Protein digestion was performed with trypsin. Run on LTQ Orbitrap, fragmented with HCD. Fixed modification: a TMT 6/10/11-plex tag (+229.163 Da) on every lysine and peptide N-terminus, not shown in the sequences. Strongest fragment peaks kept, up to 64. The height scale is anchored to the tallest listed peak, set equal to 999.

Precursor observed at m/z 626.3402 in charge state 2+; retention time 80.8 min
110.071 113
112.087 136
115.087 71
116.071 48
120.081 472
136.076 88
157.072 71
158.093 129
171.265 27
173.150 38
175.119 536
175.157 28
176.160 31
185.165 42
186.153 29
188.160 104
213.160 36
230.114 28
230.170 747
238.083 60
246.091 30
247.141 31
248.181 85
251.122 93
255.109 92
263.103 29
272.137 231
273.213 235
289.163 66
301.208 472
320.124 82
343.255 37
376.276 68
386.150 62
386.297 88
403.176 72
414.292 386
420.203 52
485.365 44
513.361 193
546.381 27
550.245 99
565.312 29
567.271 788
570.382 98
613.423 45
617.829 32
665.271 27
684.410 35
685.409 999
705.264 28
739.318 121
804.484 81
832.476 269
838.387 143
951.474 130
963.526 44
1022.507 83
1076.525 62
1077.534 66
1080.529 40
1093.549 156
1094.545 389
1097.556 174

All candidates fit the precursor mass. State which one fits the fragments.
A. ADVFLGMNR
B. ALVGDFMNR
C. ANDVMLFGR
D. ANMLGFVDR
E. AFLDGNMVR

Result: B, ALVGDFMNR.

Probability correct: 99%
Annotation: 112.087: R-NH3 immonium; 120.081: F immonium; 158.093: y1-NH3; 175.119: y1; 185.165: int(LV-CO); 213.160: int(LV); 230.170: cleaved tag; 246.091: int(MN); 263.103: int(DF); 272.137: y2-NH3; 273.213: a1; 289.163: y2; 301.208: b1; 320.124: int(GDF); 386.297: a2; 403.176: y3-NH3; 414.292: b2; 420.203: y3; 485.365: a3; 513.361: b3; 550.245: y4-NH3; 567.271: y4; 570.382: b4; 617.829: precursor-NH3++; 665.271: y5-NH3; 685.409: b5; 739.318: y6; 804.484: a6; 832.476: b6; 838.387: y7; 951.474: y8; 963.526: b7